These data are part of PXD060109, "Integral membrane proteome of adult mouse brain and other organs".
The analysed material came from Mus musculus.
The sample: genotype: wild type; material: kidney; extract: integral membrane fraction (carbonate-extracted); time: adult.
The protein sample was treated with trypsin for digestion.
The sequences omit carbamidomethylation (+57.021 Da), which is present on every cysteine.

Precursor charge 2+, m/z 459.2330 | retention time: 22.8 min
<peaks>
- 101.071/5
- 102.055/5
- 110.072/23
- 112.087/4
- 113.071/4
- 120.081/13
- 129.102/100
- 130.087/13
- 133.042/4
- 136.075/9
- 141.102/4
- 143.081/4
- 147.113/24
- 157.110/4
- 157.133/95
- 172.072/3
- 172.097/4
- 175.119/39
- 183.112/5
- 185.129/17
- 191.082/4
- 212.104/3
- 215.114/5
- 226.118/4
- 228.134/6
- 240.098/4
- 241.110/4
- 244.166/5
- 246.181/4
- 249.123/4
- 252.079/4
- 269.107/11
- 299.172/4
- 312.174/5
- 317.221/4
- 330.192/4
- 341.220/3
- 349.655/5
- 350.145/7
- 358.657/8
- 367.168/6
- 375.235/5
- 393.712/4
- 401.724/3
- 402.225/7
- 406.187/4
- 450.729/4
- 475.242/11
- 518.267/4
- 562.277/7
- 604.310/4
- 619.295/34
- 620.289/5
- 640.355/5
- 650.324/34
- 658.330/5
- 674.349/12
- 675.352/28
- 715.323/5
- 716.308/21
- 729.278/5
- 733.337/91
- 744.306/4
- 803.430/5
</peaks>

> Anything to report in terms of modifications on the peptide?
No.

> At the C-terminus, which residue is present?
Arginine, written R.

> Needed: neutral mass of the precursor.
Multiplying (m/z − 1.00728) by 2 gives a neutral mass of 916.451 Da.

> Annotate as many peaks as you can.
110.072 (H immonium), 112.087 (R-NH3 immonium), 136.075 (Y immonium), 157.110 (y1-H2O), 157.133 (a2), 172.072 (int(NG)), 175.119 (y1), 185.129 (b2), 228.134 (int(IN)), 299.172 (b3), 312.174 (y2), 358.657 (y6-NH3 2+), 367.168 (y6 2+), 475.242 (y3), 562.277 (y4), 619.295 (y5), 715.323 (y6-H2O), 716.308 (y6-NH3), 733.337 (y6)

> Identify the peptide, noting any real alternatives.
AINGSYHR
Match probability: 99%

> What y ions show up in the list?
y1, y2, y3, y4, y5 and y6.

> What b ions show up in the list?
b2 and b3.

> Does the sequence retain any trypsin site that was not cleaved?
Zero.